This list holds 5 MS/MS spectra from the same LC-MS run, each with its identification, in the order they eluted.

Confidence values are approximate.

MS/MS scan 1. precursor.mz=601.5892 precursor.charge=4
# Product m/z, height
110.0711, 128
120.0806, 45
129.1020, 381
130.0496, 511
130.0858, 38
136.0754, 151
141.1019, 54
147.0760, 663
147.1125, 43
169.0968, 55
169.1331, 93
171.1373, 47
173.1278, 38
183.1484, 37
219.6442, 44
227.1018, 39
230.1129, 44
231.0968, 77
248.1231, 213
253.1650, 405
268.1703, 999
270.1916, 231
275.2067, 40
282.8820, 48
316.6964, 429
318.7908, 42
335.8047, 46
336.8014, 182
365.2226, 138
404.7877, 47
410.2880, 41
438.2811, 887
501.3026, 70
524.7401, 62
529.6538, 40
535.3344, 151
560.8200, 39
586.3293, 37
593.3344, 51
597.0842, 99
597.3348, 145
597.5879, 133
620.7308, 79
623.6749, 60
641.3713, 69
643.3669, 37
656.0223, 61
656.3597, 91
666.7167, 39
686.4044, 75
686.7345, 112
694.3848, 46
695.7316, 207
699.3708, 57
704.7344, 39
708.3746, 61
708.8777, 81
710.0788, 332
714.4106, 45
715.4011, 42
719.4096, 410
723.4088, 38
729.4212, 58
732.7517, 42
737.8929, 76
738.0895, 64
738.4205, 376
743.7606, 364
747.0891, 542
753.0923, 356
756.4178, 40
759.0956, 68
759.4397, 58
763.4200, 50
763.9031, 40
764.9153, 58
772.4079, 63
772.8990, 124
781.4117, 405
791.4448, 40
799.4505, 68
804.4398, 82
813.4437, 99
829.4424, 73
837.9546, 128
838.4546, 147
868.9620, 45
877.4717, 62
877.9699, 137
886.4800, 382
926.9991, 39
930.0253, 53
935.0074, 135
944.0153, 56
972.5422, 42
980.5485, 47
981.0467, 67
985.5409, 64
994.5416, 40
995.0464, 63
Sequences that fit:
1. LRPAPPPISGGGYRARPAKAAATQ [good]
Error: -0.7 ppm | Organism: Homo sapiens
Identified fragments:
130.05,y1-NH3
136.08,imm Y
141.10,internal-PA-CO
147.08,y1
169.10,internal-PA
219.64,b4++
230.11,y2-H2O
231.10,y2-NH3
248.12,y2
253.17,b2-NH3
268.17,b5++
270.19,b2
316.70,b6++
365.22,b7++
410.29,a4
438.28,b4
535.33,b5
597.08,precursor-H2O++++
597.33,precursor-NH3++++
597.59,precursor-NH3++++ M+1
623.67,y19+++
656.02,y20+++
656.36,y20+++ M+1
695.73,b21+++
719.41,b22+++
737.89,y15++
753.09,b23+++
772.41,y16-H2O++
772.90,y16-NH3++
781.41,y16++
829.44,y17-NH3++
837.95,y17++
838.45,y17++ M+1
877.47,y18-H2O++
877.97,y18-NH3++
886.48,y18++
935.01,y19++

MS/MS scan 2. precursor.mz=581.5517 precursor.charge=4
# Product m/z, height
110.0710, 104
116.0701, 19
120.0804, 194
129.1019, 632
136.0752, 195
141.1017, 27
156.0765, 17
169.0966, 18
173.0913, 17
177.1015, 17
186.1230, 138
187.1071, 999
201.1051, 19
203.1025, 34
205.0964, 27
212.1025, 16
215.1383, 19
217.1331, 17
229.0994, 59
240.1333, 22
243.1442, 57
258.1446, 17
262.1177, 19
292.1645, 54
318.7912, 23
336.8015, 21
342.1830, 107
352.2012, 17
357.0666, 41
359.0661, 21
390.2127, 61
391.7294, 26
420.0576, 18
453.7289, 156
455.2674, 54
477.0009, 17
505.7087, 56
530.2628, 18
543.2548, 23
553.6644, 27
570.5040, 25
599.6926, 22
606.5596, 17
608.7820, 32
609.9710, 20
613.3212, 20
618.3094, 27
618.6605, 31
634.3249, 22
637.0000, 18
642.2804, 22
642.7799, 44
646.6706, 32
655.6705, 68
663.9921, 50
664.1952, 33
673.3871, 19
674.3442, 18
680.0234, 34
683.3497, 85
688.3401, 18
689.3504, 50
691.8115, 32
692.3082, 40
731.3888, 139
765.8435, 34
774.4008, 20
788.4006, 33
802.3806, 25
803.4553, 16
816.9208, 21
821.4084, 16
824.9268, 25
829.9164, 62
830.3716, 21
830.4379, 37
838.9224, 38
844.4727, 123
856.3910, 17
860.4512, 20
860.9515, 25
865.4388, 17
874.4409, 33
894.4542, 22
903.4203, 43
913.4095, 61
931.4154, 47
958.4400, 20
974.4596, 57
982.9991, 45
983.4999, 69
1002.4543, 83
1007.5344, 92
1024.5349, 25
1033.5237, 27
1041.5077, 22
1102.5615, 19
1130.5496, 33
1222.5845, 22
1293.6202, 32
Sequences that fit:
1. FGGKPMIIYKGGTSREGGQTAPA [good]
Error: -0.6 ppm | Organism: Homo sapiens
Identified fragments:
120.08,imm F
136.08,imm Y
169.10,y2-H2O
177.10,a2
187.11,y2
205.10,b2
240.13,y3-H2O
243.14,internal-GGK
258.14,y3
262.12,b3
342.18,internal-PMI
390.21,b4
455.27,internal-PMII
618.31,b6
655.67,b19+++
689.35,b20+++
731.39,b7
844.47,b8
983.00,b19++
983.50,b19++ M+1
1007.53,b9
1033.52,b20++

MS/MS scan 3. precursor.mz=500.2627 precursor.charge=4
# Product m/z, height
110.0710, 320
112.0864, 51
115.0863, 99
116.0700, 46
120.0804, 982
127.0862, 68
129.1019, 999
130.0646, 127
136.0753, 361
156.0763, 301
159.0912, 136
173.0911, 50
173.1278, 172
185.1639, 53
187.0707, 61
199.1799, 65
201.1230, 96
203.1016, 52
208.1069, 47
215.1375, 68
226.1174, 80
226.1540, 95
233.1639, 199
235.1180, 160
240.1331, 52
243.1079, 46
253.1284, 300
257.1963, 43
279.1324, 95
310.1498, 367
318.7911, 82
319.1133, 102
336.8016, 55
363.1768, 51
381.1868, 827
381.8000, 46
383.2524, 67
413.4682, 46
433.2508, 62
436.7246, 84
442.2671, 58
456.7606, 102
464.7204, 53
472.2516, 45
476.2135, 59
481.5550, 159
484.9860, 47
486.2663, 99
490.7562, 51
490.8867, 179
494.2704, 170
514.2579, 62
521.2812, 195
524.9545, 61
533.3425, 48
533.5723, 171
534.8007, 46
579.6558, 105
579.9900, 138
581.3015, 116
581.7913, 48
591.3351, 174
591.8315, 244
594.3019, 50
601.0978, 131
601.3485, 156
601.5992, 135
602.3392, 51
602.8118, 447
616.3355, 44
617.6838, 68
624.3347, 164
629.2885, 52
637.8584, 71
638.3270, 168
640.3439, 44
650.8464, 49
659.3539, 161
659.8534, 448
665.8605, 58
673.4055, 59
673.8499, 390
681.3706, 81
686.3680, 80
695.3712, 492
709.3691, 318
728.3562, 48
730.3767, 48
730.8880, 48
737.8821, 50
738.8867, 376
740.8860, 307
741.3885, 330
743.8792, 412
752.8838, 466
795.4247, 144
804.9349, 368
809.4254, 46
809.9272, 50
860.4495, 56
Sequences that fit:
1. DGSLWRYRAGLAASLAGPH [firm]
Error: -0.7 ppm | Organism: Homo sapiens
Identified fragments:
110.07,imm H
112.09,imm R-NH3
136.08,imm Y
156.08,y1
159.09,imm W
226.12,internal-AGP
235.12,y2-H2O
253.13,y2
310.15,y3
363.18,y4-H2O
381.19,y4
494.27,y5
581.30,y6
581.79,b10++
638.33,b11++
673.85,b12++
709.37,b13++
743.88,b14-H2O++
752.88,b14++
809.43,b15++
809.93,b15++ M+1

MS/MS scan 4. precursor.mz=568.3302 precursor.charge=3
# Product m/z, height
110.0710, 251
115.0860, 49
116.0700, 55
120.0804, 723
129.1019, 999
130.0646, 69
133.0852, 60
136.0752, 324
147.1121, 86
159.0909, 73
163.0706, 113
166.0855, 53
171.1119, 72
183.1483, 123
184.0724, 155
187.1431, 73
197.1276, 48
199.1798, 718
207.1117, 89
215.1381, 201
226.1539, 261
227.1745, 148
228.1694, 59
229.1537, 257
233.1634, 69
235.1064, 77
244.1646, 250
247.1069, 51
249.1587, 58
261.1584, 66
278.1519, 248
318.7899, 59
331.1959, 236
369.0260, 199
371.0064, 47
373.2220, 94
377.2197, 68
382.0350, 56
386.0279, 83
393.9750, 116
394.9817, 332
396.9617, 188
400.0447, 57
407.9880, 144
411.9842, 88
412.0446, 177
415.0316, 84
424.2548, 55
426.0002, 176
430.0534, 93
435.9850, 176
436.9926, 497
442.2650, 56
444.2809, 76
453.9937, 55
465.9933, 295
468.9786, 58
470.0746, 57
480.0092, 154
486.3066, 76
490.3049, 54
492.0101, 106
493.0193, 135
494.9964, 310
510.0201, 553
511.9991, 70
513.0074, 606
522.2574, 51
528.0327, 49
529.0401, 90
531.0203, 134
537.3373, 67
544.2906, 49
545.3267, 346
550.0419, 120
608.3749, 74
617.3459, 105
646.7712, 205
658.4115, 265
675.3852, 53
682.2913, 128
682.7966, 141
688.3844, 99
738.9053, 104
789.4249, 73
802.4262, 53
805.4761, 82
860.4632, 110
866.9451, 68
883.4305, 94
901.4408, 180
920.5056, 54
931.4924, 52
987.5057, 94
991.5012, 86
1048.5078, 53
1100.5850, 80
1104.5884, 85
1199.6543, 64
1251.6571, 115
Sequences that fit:
1. LIPKFLMANGQLVKM [firm]
Error: +0.8 ppm
Identified fragments:
120.08,imm F
199.18,a2
227.17,b2
278.15,y2
377.22,y3
490.30,y4
544.29,y10-NH3++
675.39,y6
738.91,y13++
789.42,y7
860.46,y8
991.50,y9
1104.59,y10
1251.66,y11

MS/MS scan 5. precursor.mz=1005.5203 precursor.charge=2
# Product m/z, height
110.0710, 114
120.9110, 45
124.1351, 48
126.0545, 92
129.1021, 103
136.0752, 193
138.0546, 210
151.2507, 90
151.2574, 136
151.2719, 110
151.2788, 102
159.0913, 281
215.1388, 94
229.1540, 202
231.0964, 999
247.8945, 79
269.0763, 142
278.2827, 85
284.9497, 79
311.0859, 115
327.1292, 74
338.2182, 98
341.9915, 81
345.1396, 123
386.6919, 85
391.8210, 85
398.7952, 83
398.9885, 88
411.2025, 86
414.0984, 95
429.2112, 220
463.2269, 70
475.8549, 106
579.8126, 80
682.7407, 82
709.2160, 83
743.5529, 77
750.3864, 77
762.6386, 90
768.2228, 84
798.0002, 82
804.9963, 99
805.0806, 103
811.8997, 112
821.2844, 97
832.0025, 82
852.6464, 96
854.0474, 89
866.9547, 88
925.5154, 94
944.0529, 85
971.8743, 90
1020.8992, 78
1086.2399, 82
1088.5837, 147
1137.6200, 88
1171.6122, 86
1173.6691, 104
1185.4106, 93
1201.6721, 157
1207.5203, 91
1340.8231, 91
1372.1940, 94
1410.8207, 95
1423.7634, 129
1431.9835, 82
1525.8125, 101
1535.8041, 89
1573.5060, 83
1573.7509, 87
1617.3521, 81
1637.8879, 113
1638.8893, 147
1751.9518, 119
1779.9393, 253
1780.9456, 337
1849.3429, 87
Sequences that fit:
1. ELWILNRYLSYTLNPD [good]
Error: +0.1 ppm | Organism: Homo sapiens
Identified fragments:
136.08,imm Y
159.09,imm W
215.14,a2
231.10,y2
327.13,y3-H2O
345.14,y3
411.20,b3-H2O
429.21,b3
925.52,b7
1088.58,b8
1173.67,a9
1201.67,b9
1779.94,b14
1780.95,b14 M+1

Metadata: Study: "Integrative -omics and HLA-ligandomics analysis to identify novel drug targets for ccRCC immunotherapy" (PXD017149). The sample analysed here came from Homo sapiens. Conditions of this sample: material: tumor tissue; clinical group: clear cell renal cell carcinoma; extract: HLA class II peptides (Tü39 and L243 immunoprecipitation). The peptides were analyzed without enzymatic digestion. The instrument in this experiment was LTQ Orbitrap; ions were fragmented by HCD.